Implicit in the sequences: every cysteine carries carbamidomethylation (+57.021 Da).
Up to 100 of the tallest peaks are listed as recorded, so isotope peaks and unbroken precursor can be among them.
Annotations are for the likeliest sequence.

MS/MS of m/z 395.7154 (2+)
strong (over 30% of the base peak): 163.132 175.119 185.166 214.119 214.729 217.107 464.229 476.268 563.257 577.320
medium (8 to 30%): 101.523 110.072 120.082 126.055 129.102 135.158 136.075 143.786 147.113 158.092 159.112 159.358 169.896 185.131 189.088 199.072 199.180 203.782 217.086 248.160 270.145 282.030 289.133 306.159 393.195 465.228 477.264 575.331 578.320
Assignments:
- 158.092: y1-NH3+
- 175.119: y1+
- 214.119: b3+
- 393.195: y3+
- 464.229: y4+
- 465.228: y4+ 13C
- 577.320: y5+
- 578.320: y5+ 13C
Likeliest peptide: GGVLAMSR
Posterior probability: 95%
PTMs: none
Precursor mass error: -0.6 ppm
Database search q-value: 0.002
Observed mass: 789.416 Da

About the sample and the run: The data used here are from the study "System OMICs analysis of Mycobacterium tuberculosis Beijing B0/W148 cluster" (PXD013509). The sample derives from Mycobacterium tuberculosis. Experimental condition: material: cells; medium: Middlebrook 7H9 with OADC; extract: whole-cell lysate, in-gel trypsin digest. The digest was prepared with trypsin. The mass spectrometer used for acquisition was Q Exactive.